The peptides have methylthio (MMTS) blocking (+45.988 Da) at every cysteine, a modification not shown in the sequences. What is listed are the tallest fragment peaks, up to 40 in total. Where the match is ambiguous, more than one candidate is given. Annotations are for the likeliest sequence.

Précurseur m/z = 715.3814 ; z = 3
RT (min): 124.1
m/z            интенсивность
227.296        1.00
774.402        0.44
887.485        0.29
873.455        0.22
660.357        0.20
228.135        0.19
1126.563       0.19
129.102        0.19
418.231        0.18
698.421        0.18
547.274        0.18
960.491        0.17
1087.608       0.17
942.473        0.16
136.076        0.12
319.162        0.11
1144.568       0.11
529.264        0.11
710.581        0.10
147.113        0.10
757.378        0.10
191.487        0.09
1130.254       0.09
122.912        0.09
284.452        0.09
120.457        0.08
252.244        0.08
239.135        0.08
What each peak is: y1-H2O at 129.10, y1 at 147.11, int(LN) at 228.14, y3 at 319.16, y4 at 418.23, y5-H2O at 529.26, y5 at 547.27, y6 at 660.36, y7-NH3 at 757.38, y7 at 774.40, b7 at 873.46, y8 at 887.49, b8-H2O at 942.47, b8 at 960.49, y10 at 1087.61, b10-H2O at 1126.56, b10 at 1144.57
Interpretation: IPIFTWDSPSILNIEVGDK
Match confidence: 99%
Modified residues: none
Formula: C100H154N22O30
Intensity explained: 61%
Bond coverage: 11 of 18
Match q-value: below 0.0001
Order taken from the database: I1-D7, G17-D18

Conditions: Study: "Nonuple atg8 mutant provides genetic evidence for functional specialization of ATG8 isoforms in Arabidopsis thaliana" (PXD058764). The sample analysed here came from Arabidopsis thaliana. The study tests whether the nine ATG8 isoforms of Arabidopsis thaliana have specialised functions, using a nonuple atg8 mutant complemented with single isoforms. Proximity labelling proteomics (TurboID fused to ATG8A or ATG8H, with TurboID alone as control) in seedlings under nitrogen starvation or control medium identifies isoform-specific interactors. Recorded for this sample: strain: Col-0; material: seedlings, 7-day-old; extract: streptavidin pull-down of biotinylated proteins, on-bead trypsin digest. The protein sample was treated with trypsin for digestion. Instrument used: Orbitrap Exploris 480. Fragmentation used: HCD.